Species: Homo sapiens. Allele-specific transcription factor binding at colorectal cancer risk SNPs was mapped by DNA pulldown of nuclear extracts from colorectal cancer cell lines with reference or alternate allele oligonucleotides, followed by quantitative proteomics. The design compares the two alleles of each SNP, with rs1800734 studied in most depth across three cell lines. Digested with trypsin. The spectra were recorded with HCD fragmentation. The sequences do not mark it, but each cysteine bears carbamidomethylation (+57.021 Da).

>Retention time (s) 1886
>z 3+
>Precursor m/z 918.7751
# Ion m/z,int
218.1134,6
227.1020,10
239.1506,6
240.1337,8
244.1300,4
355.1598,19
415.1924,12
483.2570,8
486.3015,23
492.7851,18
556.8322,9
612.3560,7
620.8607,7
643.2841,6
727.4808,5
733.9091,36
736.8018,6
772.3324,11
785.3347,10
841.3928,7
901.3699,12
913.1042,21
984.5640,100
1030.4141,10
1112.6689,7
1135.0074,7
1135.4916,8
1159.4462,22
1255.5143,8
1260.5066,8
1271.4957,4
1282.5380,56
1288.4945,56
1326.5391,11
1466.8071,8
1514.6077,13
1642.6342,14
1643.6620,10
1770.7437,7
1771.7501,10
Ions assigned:
* 486.3015 = y4
* 727.4808 = y6 +LK
* 984.5640 = y8 +PC
* 492.7851 = y8(2+)
* 556.8322 = y9(2+) +K
* 620.8607 = y10(2+) +Q
* 1466.8071 = y12 +PE
* 733.9091 = y12(2+)
* 415.1924 = b3 +REE
* 643.2841 = b5 +PM
* 772.3324 = b6 +E
* 901.3699 = b7 +E
* 1030.4141 = b8 +E
* 1159.4462 = b9 +E
* 1288.4945 = b10 +E
* 1770.7437 = b14
* 1135.0074 = b18(2+)
* 1260.5066 = a10
* 913.1042 = prec-NH3(3+)
* 227.1020 = int EP
* 355.1598 = int PEQ
* 483.2570 = int PEQK
* 1771.7501 = b14 M+1
Leading candidate: REEPMEEEEEPEQKPCLKPTLR, very high, 99%
Precursor error: +1.2 ppm
Backbone bonds with an ion: 12 of 21
Organism: Homo sapiens
Observed mass: 2753.303 Da
Order not fixed by the main ion series: R1-E3, P4-M5, P11-E12, P15-C16, L17-K18, P19-R22